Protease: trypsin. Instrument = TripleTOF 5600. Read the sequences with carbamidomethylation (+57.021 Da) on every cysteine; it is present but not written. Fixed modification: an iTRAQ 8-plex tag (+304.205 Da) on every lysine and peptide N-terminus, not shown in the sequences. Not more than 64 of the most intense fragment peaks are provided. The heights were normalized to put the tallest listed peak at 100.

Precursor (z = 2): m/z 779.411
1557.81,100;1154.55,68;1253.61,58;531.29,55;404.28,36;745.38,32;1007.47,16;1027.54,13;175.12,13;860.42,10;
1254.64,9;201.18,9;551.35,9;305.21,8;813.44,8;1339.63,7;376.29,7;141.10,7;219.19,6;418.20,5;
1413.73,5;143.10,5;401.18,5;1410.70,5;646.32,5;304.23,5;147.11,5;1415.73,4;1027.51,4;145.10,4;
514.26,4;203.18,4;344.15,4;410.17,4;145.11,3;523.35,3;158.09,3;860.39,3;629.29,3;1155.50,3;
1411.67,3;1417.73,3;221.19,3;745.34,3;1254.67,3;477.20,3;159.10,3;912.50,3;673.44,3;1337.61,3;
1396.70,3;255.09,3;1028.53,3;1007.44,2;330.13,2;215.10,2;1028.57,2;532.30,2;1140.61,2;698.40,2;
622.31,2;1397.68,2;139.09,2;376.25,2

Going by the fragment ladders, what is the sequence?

Taking the precursor at m/z 779.411 with its charge of 2+, we get a neutral mass of 1556.807 Da.

The y ions, taken from the C-terminus, build up from water plus a proton (19.018):
y1 175.12: +156.10 = R
y? 418.20: +243.08 = a gap that may be D + Q, or E + N (this step gives no order)
y? 531.29: +113.09 = L/I
y? 646.32: +115.03 = D
y? 745.38: +99.06 = V
y? 860.42: +115.04 = D
y? 1007.47: +147.05 = F
y? 1154.55: +147.08 = F
Last y -> MH+ (whole peptide): 403.26 = V with the terminal +304.21

b ions in order from the N-terminus, measured from a proton (1.007):
b1 404.28: +403.27 = V with the terminal +304.21
b2 551.35: +147.07 = F
b4 813.44: +262.09 = a gap that may be D + F, or M + M (this step gives no order)
b5 912.50: +99.06 = V
b6 1027.54: +115.04 = D
b7 1140.61: +113.07 = L/I

Result: VFFDVDL<243.08>R, incomplete where a mass is shown. I and L are not distinguished.

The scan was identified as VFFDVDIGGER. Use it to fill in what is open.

243.08: GGE, 243.086 by calculation
Peptide mass: 1556.814 Da (calculated).

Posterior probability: 99%
Matched peaks:
1557.81	precursor
1154.55	y_10
531.29	y_5
404.28	b_1
745.38	y_7
1007.47	y_9
1027.54	b_6
175.12	y_1
860.42	y_8
551.35	b_2
305.21	whole tag
813.44	b_4
376.29	a_1
418.20	y_4
401.18	y_4-NH3
646.32	y_6
514.26	y_5-NH3
344.15	y_3-NH3
410.17	internal FFD
523.35	a_2
158.09	y_1-NH3
629.29	y_6-NH3
1254.67	b_9
477.20	internal FDVD
912.50	b_5
330.13	internal DVD
1140.61	b_7